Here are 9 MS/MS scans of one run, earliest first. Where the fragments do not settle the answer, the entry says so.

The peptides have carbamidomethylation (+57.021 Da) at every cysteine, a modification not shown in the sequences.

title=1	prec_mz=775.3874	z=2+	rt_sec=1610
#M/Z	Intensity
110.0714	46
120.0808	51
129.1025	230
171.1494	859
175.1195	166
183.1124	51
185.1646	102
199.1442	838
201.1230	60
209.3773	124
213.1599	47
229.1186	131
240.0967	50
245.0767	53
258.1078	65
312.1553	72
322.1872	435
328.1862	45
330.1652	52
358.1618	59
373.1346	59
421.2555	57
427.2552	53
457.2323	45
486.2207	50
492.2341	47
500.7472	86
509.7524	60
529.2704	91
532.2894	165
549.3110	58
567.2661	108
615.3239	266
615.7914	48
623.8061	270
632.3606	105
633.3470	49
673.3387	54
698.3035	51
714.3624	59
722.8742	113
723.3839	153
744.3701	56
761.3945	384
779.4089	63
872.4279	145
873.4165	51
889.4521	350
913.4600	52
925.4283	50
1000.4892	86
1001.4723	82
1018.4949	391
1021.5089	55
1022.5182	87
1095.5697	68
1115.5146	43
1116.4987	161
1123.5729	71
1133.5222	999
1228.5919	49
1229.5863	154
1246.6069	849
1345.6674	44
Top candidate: KVNNADDFPNLFR - unlikely
Assignments: y1+ = 175.1195; y2+ = 322.1872; y4+ = 549.3110; b9+ = 1001.4723; b10+ = 1115.5146; b11+ = 1228.5919; y4-NH3+ = 532.2894; b9-H2O++ = 492.2341; imm F = 120.0808

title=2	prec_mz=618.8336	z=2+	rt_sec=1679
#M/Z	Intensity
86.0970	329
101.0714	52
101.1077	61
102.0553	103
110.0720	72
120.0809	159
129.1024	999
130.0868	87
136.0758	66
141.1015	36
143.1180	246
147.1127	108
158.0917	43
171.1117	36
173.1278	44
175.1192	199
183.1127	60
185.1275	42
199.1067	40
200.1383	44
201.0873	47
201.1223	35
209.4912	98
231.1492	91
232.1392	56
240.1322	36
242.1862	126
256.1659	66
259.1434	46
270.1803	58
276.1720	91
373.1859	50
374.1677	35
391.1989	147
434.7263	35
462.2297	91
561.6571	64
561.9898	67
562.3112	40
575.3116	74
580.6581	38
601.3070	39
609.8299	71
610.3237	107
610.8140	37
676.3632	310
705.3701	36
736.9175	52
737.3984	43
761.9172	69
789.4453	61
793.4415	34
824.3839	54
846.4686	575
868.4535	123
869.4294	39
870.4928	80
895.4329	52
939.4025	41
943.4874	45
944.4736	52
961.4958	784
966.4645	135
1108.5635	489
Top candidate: AGFTALNASKEK - possible
Assignments: y1+ = 147.1127; y5+ = 562.3112; y6+ = 676.3632; y7+ = 789.4453; b10+ = 961.4958; y1-H2O+ = 129.1024; y1-NH3+ = 130.0868; b10-H2O+ = 943.4874; b10-NH3+ = 944.4736; a2+ = 101.0714; p-H2O++ = 609.8299; p-NH3++ = 610.3237; imm L/I = 86.0970; imm K = 101.1077; imm E = 102.0553; imm F = 120.0809

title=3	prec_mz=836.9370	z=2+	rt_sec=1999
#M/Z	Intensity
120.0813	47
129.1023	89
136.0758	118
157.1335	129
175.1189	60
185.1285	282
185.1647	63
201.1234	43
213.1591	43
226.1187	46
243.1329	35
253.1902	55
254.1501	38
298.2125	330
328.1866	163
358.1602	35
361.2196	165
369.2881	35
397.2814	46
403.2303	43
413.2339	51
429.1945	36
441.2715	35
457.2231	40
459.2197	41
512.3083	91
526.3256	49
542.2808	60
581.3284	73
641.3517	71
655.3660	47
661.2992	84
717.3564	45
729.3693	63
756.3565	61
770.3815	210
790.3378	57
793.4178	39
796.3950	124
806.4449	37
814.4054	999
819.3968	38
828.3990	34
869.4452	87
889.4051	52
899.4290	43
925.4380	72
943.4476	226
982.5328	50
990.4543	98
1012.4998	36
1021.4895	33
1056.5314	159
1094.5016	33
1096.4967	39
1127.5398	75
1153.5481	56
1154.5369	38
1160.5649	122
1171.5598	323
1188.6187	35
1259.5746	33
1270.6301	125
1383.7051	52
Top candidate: VIEDRDSQLRSQAR - possible
Assignments: y1+ = 175.1189; b2+ = 213.1591; b8+ = 943.4476; b9+ = 1056.5314; b8-H2O+ = 925.4380; a2+ = 185.1647

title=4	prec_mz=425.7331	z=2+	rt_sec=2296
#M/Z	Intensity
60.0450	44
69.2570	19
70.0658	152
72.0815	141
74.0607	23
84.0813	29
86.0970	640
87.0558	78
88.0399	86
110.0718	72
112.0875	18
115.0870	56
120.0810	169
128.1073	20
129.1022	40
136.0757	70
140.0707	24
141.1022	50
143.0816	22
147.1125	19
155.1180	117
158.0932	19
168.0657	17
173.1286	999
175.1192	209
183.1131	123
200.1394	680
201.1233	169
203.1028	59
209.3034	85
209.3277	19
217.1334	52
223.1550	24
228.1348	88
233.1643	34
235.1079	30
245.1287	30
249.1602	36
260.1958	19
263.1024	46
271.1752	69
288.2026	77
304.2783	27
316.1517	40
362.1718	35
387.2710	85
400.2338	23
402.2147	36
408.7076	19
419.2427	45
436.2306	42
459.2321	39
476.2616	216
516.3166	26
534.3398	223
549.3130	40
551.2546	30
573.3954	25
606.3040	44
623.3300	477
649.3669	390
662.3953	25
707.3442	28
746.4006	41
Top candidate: NIFGPFR - possible
Assignments: y1+ = 175.1192; y3+ = 419.2427; y4+ = 476.2616; y5+ = 623.3300; b2+ = 228.1348; y1-NH3+ = 158.0932; y3-NH3+ = 402.2147; y4-NH3+ = 459.2321; y5-NH3+ = 606.3040; a1+ = 87.0558; a2+ = 200.1394; PF-CO internal = 217.1334; PF internal = 245.1287; imm P = 70.0658; imm L/I = 86.0970; imm R-NH3 = 112.0875; imm F = 120.0810
Another precursor seems to contribute: SLDFVLR (2+), giving b2+ = 201.1233; y2+ = 288.2026; b3+ = 316.1517; y3+ = 387.2710; y4+ = 534.3398; y5+ = 649.3669

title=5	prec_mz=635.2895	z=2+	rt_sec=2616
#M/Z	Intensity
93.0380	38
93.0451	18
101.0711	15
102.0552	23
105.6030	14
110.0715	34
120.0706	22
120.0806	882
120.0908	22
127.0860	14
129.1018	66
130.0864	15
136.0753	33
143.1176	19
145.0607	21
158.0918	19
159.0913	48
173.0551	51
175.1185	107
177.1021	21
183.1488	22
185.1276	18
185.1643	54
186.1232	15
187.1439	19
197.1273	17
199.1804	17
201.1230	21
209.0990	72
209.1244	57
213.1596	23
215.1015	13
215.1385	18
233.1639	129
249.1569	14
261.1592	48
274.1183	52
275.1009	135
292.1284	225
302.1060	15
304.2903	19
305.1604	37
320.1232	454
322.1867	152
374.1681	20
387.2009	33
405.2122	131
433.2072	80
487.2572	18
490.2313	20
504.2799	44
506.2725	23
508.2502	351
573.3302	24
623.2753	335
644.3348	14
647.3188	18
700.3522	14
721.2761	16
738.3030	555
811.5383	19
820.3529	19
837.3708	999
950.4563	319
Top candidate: unknown

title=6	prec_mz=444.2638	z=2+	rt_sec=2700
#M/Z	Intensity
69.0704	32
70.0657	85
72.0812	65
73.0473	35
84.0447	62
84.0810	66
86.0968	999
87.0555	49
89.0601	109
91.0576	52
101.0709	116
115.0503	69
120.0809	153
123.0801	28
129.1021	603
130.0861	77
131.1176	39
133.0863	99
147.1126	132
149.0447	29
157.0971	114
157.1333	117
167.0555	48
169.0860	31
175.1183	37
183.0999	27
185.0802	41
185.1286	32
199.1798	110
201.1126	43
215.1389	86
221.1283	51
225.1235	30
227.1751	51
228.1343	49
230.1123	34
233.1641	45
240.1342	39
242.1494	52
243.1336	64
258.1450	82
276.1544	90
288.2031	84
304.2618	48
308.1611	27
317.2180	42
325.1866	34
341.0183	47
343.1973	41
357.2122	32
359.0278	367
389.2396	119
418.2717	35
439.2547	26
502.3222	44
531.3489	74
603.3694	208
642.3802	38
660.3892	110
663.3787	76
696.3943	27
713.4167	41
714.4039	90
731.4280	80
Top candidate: INELTGIK - likely; or GNLTLLEK - unlikely
More than one sequence is compatible with the scan.
Assignments under the best match: y1+ = 147.1126; y3+ = 317.2180; y5+ = 531.3489; y6+ = 660.3892; b2+ = 228.1343; y1-H2O+ = 129.1021; y1-NH3+ = 130.0861; y6-H2O+ = 642.3802; imm E-H2O = 84.0447; imm K-NH3 = 84.0810; imm L/I = 86.0968; imm N = 87.0555

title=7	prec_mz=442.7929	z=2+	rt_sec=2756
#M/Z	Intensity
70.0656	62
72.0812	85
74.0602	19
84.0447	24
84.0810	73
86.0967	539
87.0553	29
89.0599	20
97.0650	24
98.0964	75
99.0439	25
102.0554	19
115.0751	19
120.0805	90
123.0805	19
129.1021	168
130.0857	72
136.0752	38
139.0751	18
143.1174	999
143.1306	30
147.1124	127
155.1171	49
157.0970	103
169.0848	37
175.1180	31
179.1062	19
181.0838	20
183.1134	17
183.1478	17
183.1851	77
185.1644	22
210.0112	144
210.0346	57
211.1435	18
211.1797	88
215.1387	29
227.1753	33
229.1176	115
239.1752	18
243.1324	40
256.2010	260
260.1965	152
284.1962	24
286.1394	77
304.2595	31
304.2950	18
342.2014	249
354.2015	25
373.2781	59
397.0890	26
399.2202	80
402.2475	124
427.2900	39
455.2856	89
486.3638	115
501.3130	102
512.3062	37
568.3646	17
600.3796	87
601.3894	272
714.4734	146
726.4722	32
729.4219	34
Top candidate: DIVALLLK - probable
PTMs: none
Residues whose order the peaks leave open: D1-I2, V3-A4
Assignments: y1+ = 147.1124; y2+ = 260.1965; y3+ = 373.2781; y4+ = 486.3638; b2+ = 229.1176; b4+ = 399.2202; b5+ = 512.3062; y1-H2O+ = 129.1021; y1-NH3+ = 130.0857; IVA internal = 284.1962; imm V = 72.0812; imm K-NH3 = 84.0810; imm L/I = 86.0967

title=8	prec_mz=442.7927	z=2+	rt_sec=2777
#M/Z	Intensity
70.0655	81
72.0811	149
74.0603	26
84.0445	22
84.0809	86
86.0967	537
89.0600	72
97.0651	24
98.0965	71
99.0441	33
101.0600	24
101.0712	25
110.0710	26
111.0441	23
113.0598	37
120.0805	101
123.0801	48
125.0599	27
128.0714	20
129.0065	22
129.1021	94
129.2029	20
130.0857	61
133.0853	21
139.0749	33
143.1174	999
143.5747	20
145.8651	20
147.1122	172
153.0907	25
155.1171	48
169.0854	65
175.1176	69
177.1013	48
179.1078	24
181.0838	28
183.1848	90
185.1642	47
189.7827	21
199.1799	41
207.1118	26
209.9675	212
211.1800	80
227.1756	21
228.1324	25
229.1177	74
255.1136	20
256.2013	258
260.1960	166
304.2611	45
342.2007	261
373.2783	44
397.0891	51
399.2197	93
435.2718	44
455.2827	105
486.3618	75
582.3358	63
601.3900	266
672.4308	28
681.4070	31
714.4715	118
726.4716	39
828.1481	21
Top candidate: DIVALLLK - probable
PTMs: none
Residues whose order the peaks leave open: D1-I2, V3-A4
Assignments: y1+ = 147.1122; y2+ = 260.1960; y3+ = 373.2783; y4+ = 486.3618; b2+ = 229.1177; b4+ = 399.2197; y1-H2O+ = 129.1021; y1-NH3+ = 130.0857; imm V = 72.0811; imm K-NH3 = 84.0809; imm L/I = 86.0967

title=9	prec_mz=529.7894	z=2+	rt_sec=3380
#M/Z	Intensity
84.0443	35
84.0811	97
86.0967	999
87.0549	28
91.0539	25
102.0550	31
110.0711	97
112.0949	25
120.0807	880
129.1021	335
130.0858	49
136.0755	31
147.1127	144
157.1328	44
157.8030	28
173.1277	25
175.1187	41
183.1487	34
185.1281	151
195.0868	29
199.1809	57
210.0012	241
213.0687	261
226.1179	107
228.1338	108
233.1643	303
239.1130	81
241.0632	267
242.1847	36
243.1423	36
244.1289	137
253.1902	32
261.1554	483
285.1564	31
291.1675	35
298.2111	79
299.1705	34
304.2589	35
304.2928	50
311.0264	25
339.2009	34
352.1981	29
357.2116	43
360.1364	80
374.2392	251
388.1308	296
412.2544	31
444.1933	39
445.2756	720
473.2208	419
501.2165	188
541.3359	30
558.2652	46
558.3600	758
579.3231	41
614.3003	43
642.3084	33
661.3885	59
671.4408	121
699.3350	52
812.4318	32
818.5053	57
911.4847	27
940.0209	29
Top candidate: LEEELANLK - possible
Assignments: y1+ = 147.1127; y3+ = 374.2392; y4+ = 445.2756; y5+ = 558.3600; b4+ = 501.2165; b5+ = 614.3003; y1-H2O+ = 129.1021; y1-NH3+ = 130.0858; y2-H2O+ = 242.1847; y3-NH3+ = 357.2116; y5-NH3+ = 541.3359; a4+ = 473.2208; LAN internal = 299.1705; LANL internal = 412.2544; imm E-H2O = 84.0443; imm K-NH3 = 84.0811; imm L/I = 86.0967; imm N = 87.0549; imm E = 102.0550

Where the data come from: The digesting enzyme was trypsin. Note that the instrument was Q Exactive.